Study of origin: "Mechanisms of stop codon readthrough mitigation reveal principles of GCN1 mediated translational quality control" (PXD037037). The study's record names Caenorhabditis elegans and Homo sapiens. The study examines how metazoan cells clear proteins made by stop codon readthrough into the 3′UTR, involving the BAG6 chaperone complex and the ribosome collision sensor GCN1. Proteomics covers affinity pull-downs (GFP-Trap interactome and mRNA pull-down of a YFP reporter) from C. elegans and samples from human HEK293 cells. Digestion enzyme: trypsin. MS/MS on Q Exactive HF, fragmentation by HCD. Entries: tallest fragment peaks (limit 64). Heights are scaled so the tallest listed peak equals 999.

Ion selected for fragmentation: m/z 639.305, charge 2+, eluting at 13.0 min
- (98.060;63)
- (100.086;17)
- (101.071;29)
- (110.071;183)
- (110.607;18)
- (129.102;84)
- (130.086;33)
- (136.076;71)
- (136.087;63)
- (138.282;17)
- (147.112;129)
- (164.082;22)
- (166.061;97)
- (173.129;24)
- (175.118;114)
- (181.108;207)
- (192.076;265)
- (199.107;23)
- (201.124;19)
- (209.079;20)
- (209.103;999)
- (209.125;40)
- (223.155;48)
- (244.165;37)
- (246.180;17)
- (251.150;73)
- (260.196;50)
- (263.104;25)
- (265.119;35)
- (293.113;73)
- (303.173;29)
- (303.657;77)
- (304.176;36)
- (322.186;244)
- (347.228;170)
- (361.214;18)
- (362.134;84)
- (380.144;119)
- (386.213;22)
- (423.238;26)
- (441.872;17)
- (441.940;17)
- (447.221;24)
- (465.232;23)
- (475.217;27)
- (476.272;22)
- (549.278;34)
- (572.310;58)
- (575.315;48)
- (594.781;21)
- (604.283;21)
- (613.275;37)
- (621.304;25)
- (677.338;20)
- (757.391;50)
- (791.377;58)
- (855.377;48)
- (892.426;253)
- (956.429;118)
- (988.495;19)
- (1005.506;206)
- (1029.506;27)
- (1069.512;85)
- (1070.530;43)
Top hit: AHLTNQYM[Oxidation]QR (confidence 99%)
Intensity explained: 59% | Bond coverage: 6 of 9 | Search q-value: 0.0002 | Observed mass: 1276.595 Da
Annotation: y1 at 175.118, y2 at 303.173, y4 at 613.275, y6 at 855.377, y7 at 956.429, y8 at 1069.512, b2 at 209.103, b3 at 322.186, b4 at 423.238, y3-CH4SO at 386.213, y4-CH4SO at 549.278, y5-CH4SO at 677.338, y6-CH4SO at 791.377, y7-CH4SO at 892.426, y8-CH4SO at 1005.506, y9-H2O++ at 594.781, b3-H2O at 304.176, a2 at 181.108, HL-CO internal at 223.155, HL internal at 251.150, immonium Q at 101.071, immonium H at 110.071, immonium Y at 136.076